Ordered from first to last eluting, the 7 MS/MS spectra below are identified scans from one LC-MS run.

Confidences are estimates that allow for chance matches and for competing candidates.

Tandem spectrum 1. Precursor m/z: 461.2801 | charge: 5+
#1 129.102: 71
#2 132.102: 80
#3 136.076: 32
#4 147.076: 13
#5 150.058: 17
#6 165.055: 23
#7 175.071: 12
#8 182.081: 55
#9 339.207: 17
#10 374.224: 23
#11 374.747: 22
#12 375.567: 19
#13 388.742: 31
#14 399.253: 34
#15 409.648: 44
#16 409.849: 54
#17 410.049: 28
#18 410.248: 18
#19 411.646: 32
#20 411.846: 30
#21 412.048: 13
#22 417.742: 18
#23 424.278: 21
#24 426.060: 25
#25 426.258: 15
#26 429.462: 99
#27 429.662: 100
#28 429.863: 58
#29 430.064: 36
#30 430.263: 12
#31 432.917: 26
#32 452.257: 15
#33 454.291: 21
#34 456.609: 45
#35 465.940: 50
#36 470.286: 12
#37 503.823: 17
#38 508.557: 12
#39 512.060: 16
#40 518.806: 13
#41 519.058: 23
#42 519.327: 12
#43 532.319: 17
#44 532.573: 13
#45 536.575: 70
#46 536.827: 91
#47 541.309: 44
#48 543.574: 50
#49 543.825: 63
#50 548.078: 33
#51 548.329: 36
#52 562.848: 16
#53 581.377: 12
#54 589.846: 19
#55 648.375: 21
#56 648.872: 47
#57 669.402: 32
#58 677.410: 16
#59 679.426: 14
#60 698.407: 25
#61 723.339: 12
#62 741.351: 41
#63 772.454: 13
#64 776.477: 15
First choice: LARAEKKAAGKGDVPTKRPPVL (90%)
Source protein: Large ribosomal subunit protein eL8 (RPL7A, P62424)
Peaks accounted for: 132.102 = y1; 465.940 = b14 3+; 648.872 = b13 2+; 541.309 = b5; 399.253 = b7 2+; 669.402 = b6; 432.917 = b13 3+; 698.407 = b14 2+; 454.291 = y8 2+; 589.846 = y11 2+; 375.567 = b11 3+; 503.823 = y9 2+; 677.410 = int(PTKRPP); 562.848 = b11 2+; 426.258 = b8-NH3 2+; 470.286 = b9 2+; 581.377 = y5

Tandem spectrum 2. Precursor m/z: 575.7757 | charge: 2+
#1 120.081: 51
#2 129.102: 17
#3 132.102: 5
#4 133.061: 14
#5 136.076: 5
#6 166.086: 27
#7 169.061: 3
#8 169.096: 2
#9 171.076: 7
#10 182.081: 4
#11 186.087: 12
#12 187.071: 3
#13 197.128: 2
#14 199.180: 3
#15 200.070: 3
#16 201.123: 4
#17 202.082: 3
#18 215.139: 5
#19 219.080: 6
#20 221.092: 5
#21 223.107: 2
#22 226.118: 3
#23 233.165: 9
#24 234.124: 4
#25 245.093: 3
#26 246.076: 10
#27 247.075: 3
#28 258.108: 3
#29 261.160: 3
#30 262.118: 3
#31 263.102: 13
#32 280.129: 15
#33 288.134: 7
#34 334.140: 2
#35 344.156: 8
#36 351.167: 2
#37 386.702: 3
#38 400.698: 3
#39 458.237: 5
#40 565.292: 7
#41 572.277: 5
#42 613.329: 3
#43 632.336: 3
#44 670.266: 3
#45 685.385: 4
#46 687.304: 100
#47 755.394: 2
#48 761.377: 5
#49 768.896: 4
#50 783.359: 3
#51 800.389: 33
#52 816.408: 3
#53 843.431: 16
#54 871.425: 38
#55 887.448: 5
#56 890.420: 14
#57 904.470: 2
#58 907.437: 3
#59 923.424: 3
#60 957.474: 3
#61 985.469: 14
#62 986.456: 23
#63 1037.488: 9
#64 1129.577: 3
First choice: RATENDIANF (99%)
Source protein: Heterogeneous nuclear ribonucleoprotein H3 (HNRNPH3, P31942)
Peaks accounted for: 687.304 = b6; 120.081 = Imm-F; 871.425 = b8; 800.389 = b7; 166.086 = y1; 843.431 = a8; 280.129 = y2; 985.469 = b9; 263.102 = y2-NH3; 186.087 = int(AN); 344.156 = b6 2+; 458.237 = b4; 572.277 = b5; 262.118 = y2-H2O; 400.698 = b7 2+; 957.474 = a9; 783.359 = b7-NH3; 351.167 = y3; 334.140 = y3-NH3

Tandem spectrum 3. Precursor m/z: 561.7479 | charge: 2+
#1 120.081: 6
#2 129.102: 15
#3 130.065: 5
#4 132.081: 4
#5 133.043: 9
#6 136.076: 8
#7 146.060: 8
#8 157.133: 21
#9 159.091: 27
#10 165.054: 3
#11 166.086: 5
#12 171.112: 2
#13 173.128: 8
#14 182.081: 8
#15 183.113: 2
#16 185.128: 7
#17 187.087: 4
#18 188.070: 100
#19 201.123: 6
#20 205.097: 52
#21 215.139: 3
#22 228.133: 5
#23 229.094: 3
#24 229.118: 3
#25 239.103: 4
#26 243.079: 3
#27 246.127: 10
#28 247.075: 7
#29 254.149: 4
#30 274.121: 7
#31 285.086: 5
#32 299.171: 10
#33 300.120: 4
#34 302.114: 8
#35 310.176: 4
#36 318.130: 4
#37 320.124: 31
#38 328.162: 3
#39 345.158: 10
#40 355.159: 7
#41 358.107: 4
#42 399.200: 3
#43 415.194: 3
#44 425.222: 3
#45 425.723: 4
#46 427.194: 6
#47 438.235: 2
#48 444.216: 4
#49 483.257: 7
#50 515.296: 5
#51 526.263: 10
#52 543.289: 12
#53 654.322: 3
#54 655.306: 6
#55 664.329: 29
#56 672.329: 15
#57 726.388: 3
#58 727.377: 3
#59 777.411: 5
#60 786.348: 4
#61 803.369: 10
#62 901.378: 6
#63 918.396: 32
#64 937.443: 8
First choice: KSNNVEMDW (99%)
Source protein: Heterogeneous nuclear ribonucleoprotein H (HNRNPH1, P31943)
Peaks accounted for: 205.097 = y1; 918.396 = b8; 320.124 = y2; 159.091 = Imm-W; 672.329 = b6; 543.289 = b5; 803.369 = b7; 526.263 = b5-NH3; 302.114 = y2-H2O; 655.306 = b6-NH3; 901.378 = b8-NH3; 427.194 = b4-NH3; 515.296 = a5; 444.216 = b4; 187.087 = y1-H2O; 786.348 = b7-NH3; 415.194 = int(SNNV); 654.322 = b6-H2O; 328.162 = int(NNV)

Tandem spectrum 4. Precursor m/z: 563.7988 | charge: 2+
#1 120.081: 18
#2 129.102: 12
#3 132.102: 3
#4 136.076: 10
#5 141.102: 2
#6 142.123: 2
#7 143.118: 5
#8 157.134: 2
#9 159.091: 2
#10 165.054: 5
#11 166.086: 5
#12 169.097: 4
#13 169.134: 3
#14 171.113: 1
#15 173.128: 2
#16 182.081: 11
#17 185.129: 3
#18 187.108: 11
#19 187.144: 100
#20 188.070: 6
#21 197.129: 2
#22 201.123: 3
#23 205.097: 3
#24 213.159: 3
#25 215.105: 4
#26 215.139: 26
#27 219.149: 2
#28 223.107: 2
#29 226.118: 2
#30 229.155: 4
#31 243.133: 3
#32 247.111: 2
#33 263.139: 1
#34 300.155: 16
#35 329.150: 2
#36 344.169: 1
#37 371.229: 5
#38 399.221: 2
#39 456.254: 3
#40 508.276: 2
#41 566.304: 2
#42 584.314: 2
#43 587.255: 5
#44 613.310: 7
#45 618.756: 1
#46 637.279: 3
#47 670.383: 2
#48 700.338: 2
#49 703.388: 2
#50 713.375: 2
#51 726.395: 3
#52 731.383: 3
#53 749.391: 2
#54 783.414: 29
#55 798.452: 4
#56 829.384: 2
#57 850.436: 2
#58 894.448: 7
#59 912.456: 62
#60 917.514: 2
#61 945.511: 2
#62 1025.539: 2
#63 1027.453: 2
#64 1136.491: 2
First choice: TLEGIRQFY (99%)
Source protein: Eukaryotic initiation factor 4A-I (EIF4A1, P60842)
Peaks accounted for: 187.144 = a2; 912.456 = y7; 783.414 = y6; 215.139 = b2; 120.081 = Imm-F; 300.155 = int(LEG); 182.081 = y1; 136.076 = Imm-Y; 894.448 = y7-H2O; 613.310 = y4; 143.118 = int(GI-CO); 798.452 = b7; 243.133 = int(LE); 456.254 = int(EGIR); 726.395 = y5; 945.511 = b8; 329.150 = y2; 1025.539 = y8; 197.129 = b2-H2O; 917.514 = a8; 670.383 = b6; 171.113 = int(GI)

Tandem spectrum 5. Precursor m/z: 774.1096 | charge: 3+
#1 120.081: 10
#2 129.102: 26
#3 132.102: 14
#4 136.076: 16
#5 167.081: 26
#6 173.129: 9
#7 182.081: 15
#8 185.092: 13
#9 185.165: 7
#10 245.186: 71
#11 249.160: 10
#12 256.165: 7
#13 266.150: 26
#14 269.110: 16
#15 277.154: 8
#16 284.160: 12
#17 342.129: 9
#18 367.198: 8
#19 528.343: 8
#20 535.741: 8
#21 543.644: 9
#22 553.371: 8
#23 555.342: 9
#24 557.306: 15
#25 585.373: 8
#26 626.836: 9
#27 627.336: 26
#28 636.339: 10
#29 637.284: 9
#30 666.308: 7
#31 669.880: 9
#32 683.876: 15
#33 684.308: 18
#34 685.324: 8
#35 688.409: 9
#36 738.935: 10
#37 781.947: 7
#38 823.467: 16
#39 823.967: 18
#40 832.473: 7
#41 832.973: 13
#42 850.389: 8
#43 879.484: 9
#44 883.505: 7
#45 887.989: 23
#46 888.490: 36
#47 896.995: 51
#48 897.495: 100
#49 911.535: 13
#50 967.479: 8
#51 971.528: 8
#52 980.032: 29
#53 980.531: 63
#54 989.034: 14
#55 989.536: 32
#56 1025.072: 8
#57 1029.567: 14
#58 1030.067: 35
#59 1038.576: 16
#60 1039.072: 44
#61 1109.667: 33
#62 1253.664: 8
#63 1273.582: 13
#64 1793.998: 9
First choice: VKNSQPIKTLPPATSTEPSVIL (90%)
Source protein: Protein LYRIC (MTDH, Q86UE4)
Peaks accounted for: 897.495 = b17 2+ M+1; 245.186 = y2; 980.531 = b19-NH3 2+; 896.995 = b17 2+; 888.490 = b17-NH3 2+; 1030.067 = b20-NH3 2+; 1109.667 = b10; 989.536 = b19 2+ M+1; 980.032 = b19-H2O 2+; 167.081 = int(PS-H2O); 266.150 = int(PPA); 887.989 = b17-H2O 2+; 823.967 = b16-NH3 2+; 823.467 = b16-H2O 2+; 1038.576 = b20 2+; 557.306 = b5; 132.102 = y1; 989.034 = b19 2+; 1029.567 = b20-H2O 2+; 185.092 = int(PS); 832.973 = b16 2+ M+1; 284.160 = int(PSV); 636.339 = b6-H2O; 555.342 = b10 2+; 553.371 = int(PIKTL); 367.198 = int(PPAT); 528.343 = y5; 832.473 = b16 2+; 781.947 = b15 2+

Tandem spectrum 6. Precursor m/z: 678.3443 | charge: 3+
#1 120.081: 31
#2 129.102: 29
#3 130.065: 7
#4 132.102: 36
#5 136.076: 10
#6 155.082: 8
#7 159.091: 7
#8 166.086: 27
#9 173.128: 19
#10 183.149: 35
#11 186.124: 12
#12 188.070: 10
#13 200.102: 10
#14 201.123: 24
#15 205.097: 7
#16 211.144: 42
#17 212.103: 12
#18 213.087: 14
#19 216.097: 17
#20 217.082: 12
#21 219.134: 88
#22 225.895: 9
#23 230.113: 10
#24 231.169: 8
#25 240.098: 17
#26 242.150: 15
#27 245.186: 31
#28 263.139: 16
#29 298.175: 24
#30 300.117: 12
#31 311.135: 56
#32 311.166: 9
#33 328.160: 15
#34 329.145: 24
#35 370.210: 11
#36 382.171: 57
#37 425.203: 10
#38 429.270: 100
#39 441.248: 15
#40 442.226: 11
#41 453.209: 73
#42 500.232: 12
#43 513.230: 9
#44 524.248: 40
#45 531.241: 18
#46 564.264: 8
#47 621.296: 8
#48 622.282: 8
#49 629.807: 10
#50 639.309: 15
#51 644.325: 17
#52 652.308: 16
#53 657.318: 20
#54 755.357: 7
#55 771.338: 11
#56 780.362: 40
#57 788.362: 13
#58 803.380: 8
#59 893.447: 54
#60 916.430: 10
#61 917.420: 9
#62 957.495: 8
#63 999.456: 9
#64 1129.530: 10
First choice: QAELSQMQTQISETNVIL (90%)
Source protein: Keratin, type II cytoskeletal 1 (KRT1, P04264)
Peaks accounted for: 311.135 = b3-H2O; 132.102 = y1; 245.186 = y2; 329.145 = b3; 657.318 = b6; 639.309 = b6-H2O; 788.362 = b7; 771.338 = b7-NH3; 442.226 = b4; 200.102 = b2; 916.430 = b8; 425.203 = b4-NH3; 999.456 = b9-H2O

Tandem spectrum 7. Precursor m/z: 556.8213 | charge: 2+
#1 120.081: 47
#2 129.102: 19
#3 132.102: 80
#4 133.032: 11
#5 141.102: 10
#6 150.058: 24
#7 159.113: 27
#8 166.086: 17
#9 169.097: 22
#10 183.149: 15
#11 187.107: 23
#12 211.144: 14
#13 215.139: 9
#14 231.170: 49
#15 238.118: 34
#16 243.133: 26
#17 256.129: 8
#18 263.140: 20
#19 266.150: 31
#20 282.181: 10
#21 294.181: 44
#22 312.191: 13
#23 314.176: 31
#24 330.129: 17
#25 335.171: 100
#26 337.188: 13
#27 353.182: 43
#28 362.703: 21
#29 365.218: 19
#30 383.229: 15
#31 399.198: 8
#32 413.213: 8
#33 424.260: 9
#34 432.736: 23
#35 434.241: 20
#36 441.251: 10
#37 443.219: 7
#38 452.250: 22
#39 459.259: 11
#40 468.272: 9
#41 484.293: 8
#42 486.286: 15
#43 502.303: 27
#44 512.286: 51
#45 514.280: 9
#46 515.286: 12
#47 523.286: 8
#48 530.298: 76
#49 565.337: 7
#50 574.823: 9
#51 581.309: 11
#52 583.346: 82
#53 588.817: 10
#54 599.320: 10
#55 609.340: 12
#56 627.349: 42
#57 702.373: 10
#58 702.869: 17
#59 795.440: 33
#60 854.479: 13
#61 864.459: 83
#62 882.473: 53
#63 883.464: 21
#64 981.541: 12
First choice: APITFPPASVL (98%)
Source protein: Pre-rRNA-processing protein TSR1 homolog (TSR1, Q2NL82)
Peaks accounted for: 864.459 = b9-H2O; 583.346 = y6; 132.102 = y1; 530.298 = b5; 882.473 = b9; 512.286 = b5-H2O; 231.170 = y2; 120.081 = Imm-F; 294.181 = int(PIT-H2O); 353.182 = int(PPAS); 627.349 = b6; 238.118 = int(PAS-H2O); 795.440 = b8; 266.150 = int(PPA); 502.303 = a5; 159.113 = int(SV-CO); 187.107 = int(SV); 452.250 = int(PPASV); 169.097 = b2; 365.218 = b4-H2O; 183.149 = int(PI-CO); 383.229 = b4; 211.144 = int(PI); 312.191 = int(PIT); 854.479 = a9; 981.541 = b10; 609.340 = b6-H2O; 459.259 = int(PITF); 141.102 = a2; 282.181 = b3; 215.139 = int(IT); 256.129 = int(PAS); 565.337 = y6-H2O

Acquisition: The sample was obtained from Homo sapiens. The study asks whether arginines in the RG-rich regions of the human RNA-binding protein PRRC2B are methylated. HA-tagged PRRC2B was immunoprecipitated from transfected HEK 293T cells, digested with chymotrypsin and analysed by LC-MS/MS to map methylated arginines. Sample conditions: strain: HEK 293T; extract: chymotrypsin digest. Cleavage enzyme: chymotrypsin. Peptides were fragmented with HCD and the spectra were recorded on Q Exactive.